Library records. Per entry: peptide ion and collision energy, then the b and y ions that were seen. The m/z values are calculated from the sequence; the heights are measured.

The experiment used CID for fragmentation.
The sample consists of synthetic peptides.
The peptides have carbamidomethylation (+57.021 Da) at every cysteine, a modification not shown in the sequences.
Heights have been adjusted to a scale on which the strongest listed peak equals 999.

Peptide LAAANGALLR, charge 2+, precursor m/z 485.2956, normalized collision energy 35
175.119,80 y1;
185.128,390 b2;
256.166,260 b3;
288.203,160 y2;
322.198,50 y6^2;
327.203,150 b4;
357.716,10 y7^2;
393.235,370 y8^2;
401.287,220 y3;
428.754,110 y9^2;
441.246,130 b5;
472.324,140 y4;
498.267,20 b6;
529.346,470 y5;
569.304,30 b7;
643.389,779 y6;
682.388,40 b8;
714.426,420 y7;
785.463,999 y8;
795.472,60 b9;
856.500,120 y9

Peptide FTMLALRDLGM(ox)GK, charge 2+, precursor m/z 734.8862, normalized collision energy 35
249.123,40 b2;
351.170,20 y3;
380.164,20 b3;
408.191,130 y4;
417.239,40 b7^2;
453.247,30 y8^2;
474.752,30 b8^2;
488.766,60 y9^2;
493.248,50 b4;
521.275,420 y5;
531.294,70 b9^2;
545.308,90 y10^2;
564.285,60 b5;
610.828,230 y11^2;
633.323,40 b11^2;
636.302,90 y6;
661.352,80 y12^2;
661.833,70 b12^2;
677.369,60 b6;
792.403,130 y7;
833.470,130 b7;
905.487,180 y8;
948.497,999 b8;
976.524,260 y9;
1061.581,350 b9;
1089.609,70 y10;
1118.603,150 b10;
1220.649,70 y11;
1265.638,180 b11;
1321.697,30 y12;
1322.660,110 b12

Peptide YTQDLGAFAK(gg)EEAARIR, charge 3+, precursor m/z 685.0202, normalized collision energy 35
265.118,70 b2;
293.693,10 y5^2;
358.214,20 y6^2;
393.177,20 b3;
422.735,20 y7^2;
508.204,80 b4;
543.804,30 y8^2;
579.323,80 y9^2;
586.378,30 y5;
605.299,20 b10^2;
621.288,80 b5;
652.857,220 y10^2;
669.820,30 b11^2;
688.376,10 y11^2;
715.421,20 y6;
716.886,999 y12^2;
734.341,10 b12^2;
749.346,30 b7;
769.860,10 b13^2;
773.428,430 y13^2;
805.378,10 b14^2;
830.942,859 y14^2;
883.429,20 b15^2;
894.971,859 y15^2;
896.415,40 b8;
945.495,160 y16^2

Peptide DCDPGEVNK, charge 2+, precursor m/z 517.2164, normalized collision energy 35
245.137,32 y4^2;
261.156,113 y2;
276.065,274 b2;
322.174,32 y6^2;
360.224,161 y3;
379.688,32 y7^2;
391.092,483 b3;
459.703,161 y8^2;
488.145,242 b4;
489.267,145 y4;
545.166,32 b5;
546.288,64 y5;
643.341,999 y6;
674.209,161 b6;
758.368,596 y7;
773.277,161 b7;
887.320,64 b8

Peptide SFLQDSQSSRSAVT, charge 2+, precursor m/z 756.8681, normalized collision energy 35
476.250,20 b4;
533.304,30 y5;
568.770,30 b10^2;
583.276,20 y11^2;
591.277,30 b5;
612.286,40 b11^2;
620.336,50 y6;
639.818,190 y12^2;
647.805,320 b12^2;
697.339,999 b13^2;
707.368,50 y7;
713.352,10 y13^2;
806.368,20 b7;
893.400,20 b8;
922.459,30 y9;
1037.486,30 y10;
1136.533,60 b10;
1165.544,10 y11;
1223.565,10 b11;
1294.602,120 b12